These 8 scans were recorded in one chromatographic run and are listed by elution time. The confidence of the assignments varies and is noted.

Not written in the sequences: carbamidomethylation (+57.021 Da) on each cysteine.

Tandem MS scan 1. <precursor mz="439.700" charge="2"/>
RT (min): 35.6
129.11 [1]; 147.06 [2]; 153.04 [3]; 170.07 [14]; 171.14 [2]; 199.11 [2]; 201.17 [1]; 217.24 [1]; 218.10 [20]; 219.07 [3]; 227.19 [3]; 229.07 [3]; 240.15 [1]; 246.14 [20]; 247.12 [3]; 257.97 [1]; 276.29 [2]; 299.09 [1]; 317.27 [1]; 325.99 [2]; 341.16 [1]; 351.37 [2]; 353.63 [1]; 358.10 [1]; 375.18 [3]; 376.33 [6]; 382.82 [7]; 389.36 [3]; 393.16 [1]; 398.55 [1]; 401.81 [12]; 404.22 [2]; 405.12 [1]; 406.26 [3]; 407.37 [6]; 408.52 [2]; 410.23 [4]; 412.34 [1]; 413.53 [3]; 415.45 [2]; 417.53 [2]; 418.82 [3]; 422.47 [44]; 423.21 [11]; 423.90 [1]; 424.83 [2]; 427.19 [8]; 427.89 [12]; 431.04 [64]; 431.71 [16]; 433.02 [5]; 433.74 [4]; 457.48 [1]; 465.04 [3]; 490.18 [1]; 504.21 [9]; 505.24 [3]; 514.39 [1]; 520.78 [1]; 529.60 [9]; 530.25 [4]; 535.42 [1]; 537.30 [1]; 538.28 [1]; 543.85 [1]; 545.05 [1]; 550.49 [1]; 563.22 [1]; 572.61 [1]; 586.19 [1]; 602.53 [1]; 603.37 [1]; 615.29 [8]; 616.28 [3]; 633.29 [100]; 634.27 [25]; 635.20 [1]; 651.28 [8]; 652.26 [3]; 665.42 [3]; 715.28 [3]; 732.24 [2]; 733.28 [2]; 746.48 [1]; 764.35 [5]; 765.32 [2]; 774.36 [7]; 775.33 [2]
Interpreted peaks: 147.06 y1, 276.29 y2, 389.36 y3, 504.21 y4, 633.29 y5, 764.35 y6, 246.14 b2, 375.18 b3, 732.24 b6, 615.29 y5-H2O, 229.07 b2-NH3, 715.28 b6-NH3, 218.10 a2, 431.04 prec-H2O²⁺, 505.24 y4 iso1, 634.27 y5 iso1, 765.32 y6 iso1
Call: NMEDLEK
Certainty: 90%

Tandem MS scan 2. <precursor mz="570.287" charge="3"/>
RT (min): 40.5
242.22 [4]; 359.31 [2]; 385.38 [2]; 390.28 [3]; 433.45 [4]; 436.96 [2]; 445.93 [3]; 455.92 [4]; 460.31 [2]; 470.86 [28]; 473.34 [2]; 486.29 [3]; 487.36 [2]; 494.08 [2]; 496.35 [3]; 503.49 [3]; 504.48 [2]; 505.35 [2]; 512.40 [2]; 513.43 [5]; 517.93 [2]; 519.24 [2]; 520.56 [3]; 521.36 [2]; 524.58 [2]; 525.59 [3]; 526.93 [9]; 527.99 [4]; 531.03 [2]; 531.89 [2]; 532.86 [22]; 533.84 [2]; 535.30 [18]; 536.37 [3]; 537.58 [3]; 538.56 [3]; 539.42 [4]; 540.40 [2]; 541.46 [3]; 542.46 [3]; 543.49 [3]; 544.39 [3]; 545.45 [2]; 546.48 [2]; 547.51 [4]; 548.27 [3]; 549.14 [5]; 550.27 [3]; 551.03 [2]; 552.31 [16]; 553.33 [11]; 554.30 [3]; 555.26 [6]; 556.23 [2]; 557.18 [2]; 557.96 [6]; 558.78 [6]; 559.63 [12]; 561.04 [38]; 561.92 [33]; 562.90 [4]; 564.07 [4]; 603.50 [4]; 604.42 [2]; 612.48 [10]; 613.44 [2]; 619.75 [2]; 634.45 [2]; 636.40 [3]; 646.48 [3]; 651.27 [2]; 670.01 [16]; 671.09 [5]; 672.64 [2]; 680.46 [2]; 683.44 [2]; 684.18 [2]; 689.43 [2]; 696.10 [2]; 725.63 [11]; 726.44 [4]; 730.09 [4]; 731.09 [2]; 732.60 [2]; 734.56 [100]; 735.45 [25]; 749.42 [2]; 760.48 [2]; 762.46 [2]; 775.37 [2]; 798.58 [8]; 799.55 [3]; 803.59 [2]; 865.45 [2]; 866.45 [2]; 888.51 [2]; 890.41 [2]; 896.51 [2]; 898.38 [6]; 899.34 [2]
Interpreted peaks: -
Call: no peptide assigned

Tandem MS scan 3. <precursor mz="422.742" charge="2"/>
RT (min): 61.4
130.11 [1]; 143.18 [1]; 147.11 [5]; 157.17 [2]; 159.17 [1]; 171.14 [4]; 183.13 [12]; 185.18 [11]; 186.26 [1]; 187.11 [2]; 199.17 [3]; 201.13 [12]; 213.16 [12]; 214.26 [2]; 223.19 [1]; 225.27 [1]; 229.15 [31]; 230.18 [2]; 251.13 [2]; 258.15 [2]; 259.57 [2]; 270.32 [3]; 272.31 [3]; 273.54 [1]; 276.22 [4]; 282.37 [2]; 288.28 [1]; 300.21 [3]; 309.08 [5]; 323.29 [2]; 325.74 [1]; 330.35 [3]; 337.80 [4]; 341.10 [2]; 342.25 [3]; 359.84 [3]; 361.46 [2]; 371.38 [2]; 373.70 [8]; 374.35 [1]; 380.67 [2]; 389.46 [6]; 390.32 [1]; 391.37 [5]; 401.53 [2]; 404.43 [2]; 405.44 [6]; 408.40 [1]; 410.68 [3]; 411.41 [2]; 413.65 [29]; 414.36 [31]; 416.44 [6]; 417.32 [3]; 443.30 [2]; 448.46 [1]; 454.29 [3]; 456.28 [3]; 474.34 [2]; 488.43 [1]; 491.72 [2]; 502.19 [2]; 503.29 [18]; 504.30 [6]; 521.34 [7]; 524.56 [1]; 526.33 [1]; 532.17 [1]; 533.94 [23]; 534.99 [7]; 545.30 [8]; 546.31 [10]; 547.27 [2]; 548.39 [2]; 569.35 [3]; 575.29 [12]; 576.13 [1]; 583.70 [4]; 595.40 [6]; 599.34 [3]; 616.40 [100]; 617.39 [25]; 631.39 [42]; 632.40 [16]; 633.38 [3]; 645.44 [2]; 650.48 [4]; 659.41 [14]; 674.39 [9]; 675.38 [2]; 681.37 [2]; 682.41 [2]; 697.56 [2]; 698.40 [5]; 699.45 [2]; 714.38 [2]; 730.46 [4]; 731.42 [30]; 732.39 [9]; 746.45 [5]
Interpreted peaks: 147.11 y1, 276.22 y2, 503.29 y4, 616.40 y5, 731.42 y6, 229.15 b2, 342.25 b3, 456.28 b4, 569.35 b5, 698.40 b6, 599.34 y5-NH3, 201.13 a2, 413.65 prec-H2O²⁺, 504.30 y4 iso1, 617.39 y5 iso1, 699.45 b6 iso1, 732.39 y6 iso1
Call: LDINLEK
Certainty: 90%

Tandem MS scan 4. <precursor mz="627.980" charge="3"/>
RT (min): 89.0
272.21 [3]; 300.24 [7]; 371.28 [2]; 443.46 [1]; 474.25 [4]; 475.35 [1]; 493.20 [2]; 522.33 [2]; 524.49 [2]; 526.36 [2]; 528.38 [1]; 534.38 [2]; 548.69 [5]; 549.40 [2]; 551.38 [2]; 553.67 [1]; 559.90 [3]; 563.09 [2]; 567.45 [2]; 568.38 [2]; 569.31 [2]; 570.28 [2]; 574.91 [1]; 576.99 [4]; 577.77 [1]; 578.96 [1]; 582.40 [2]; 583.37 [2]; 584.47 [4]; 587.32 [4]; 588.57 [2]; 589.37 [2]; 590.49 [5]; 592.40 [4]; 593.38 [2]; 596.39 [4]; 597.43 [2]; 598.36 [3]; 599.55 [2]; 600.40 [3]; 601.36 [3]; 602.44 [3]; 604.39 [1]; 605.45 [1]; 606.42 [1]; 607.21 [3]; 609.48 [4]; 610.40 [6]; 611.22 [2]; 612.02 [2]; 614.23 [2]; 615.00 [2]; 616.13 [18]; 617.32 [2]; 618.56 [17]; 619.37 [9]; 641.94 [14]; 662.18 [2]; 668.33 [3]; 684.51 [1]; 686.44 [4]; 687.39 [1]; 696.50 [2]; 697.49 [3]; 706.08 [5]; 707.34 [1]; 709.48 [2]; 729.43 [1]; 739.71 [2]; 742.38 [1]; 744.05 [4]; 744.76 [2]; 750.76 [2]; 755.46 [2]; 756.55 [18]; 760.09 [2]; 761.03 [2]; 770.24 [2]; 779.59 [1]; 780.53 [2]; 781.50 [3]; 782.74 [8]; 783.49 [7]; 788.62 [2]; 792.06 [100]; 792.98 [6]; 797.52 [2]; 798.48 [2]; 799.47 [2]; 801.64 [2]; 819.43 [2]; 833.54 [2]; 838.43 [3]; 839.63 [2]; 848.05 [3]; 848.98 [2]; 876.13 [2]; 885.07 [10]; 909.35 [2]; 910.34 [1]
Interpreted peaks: 641.94 y11²⁺, 756.55 y13²⁺, 792.06 y14²⁺, 885.07 y15²⁺, 300.24 b2, 600.40 b5, 782.74 y14-H2O²⁺, 272.21 a2
Call: IWATQPDLASNELHMR
Certainty: 90%

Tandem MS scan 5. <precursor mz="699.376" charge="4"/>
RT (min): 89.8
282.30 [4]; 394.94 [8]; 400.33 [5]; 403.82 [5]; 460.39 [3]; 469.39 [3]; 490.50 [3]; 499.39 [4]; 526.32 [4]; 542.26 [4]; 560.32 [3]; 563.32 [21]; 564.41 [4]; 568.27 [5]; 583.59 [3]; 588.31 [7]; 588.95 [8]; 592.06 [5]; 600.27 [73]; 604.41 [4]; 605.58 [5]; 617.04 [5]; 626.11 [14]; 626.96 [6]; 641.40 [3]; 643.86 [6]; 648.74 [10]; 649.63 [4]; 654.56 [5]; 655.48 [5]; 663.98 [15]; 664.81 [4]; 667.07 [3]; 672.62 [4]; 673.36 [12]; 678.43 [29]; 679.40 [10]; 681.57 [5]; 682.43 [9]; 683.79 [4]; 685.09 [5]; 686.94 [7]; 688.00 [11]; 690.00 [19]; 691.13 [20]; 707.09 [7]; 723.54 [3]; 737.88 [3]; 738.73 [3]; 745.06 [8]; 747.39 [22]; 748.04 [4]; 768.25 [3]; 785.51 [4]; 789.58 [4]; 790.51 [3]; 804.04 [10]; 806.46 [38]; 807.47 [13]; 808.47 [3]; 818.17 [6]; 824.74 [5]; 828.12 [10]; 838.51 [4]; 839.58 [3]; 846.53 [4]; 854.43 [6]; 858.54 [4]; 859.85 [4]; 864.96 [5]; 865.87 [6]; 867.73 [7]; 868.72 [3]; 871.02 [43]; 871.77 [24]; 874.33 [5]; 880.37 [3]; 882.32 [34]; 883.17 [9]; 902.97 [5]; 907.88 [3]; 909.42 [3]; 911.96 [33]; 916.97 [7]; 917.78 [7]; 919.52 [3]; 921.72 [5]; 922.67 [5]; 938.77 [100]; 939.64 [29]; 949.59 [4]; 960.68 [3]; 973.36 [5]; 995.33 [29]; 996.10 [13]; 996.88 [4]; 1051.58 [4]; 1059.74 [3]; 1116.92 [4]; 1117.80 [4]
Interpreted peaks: -
Call: unidentified

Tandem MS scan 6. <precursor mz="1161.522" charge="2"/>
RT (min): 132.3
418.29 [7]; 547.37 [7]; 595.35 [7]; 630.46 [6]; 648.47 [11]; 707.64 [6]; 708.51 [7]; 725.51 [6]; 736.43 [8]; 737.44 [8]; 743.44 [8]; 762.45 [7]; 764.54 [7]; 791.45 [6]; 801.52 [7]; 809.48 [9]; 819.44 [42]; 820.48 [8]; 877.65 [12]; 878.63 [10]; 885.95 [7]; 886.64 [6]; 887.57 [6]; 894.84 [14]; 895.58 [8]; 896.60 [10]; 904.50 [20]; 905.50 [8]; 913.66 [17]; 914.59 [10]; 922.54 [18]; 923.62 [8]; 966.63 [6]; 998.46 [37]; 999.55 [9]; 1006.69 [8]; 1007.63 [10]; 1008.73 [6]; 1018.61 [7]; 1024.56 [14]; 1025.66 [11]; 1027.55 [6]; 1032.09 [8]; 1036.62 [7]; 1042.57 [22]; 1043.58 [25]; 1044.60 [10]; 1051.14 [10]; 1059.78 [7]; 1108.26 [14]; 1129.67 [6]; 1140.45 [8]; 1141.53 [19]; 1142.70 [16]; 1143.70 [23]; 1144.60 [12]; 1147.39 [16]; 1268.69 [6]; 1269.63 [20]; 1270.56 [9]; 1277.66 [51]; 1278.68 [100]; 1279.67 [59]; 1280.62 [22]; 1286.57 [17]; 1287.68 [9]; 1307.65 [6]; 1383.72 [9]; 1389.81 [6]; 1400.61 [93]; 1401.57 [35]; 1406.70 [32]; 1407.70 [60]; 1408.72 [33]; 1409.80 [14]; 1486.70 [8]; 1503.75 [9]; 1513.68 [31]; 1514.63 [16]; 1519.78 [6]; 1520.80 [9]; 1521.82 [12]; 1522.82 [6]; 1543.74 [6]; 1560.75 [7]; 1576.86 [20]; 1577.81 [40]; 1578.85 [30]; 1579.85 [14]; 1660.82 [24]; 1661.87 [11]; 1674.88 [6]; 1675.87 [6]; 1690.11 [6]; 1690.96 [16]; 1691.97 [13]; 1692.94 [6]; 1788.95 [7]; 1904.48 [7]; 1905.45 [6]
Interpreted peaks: -
Call: none found

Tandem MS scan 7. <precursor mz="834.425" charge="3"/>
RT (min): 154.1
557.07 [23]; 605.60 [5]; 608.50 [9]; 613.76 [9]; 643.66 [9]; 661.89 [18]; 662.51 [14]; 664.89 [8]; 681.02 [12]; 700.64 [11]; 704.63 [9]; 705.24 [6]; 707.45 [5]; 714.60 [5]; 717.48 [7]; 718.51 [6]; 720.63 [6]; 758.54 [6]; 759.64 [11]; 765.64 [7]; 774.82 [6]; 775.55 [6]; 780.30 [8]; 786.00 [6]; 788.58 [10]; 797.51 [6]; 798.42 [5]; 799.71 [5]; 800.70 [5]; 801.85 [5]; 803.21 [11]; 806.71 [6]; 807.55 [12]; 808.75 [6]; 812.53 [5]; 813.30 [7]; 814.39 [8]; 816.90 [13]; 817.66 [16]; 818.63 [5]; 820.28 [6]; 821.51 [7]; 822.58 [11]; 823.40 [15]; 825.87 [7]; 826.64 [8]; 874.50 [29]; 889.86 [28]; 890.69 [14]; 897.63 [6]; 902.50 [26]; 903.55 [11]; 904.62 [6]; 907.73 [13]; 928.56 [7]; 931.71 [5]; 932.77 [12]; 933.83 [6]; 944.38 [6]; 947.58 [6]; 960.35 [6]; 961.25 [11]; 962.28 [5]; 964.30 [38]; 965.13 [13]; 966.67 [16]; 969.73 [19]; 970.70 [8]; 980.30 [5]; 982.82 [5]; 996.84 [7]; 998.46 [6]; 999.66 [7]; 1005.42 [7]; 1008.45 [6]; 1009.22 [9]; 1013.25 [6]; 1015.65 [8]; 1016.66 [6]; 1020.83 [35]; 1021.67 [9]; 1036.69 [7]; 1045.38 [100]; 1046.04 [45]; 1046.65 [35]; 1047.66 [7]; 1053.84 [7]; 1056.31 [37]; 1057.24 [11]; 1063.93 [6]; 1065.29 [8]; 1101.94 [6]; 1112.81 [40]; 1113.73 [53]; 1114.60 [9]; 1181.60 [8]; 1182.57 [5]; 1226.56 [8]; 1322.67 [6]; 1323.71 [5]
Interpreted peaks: -
Call: no confident match

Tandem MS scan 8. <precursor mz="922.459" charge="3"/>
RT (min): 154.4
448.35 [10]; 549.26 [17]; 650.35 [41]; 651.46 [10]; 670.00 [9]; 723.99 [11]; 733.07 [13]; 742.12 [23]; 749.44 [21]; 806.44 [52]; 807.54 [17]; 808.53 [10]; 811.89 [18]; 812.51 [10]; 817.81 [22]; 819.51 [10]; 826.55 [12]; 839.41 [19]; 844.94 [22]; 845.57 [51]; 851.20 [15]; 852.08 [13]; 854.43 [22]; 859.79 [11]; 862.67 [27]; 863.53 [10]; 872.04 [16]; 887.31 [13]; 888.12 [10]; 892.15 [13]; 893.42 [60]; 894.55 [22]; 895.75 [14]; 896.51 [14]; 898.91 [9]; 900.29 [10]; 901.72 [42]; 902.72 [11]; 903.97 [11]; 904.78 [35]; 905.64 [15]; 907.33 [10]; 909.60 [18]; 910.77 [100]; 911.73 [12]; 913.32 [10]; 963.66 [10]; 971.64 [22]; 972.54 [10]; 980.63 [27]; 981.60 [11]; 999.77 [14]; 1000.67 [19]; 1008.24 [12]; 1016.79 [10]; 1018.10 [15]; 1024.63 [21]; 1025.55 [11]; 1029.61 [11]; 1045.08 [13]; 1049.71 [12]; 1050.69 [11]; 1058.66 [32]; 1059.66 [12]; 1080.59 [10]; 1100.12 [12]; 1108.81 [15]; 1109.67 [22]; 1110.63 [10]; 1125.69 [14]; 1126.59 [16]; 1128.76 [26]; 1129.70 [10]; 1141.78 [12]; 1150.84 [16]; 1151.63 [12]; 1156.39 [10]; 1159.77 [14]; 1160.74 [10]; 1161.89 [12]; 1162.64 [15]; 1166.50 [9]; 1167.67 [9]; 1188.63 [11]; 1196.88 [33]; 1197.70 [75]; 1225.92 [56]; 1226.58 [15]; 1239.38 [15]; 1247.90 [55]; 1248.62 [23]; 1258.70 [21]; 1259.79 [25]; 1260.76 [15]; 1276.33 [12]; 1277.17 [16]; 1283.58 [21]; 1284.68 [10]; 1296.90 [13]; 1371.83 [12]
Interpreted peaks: -
Call: unassigned

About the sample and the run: The origin of the sample is Magallana gigas. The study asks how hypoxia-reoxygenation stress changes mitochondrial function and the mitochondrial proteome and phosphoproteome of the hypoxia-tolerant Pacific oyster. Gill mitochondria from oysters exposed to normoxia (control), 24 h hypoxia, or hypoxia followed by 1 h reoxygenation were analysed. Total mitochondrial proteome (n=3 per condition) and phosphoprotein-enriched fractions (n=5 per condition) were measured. Sample details: material: gill mitochondria; extract: phosphoprotein-enriched mitochondrial proteins. The digesting enzyme was trypsin. Fragmented using CID. Fragment tolerance: 0.5 m/z.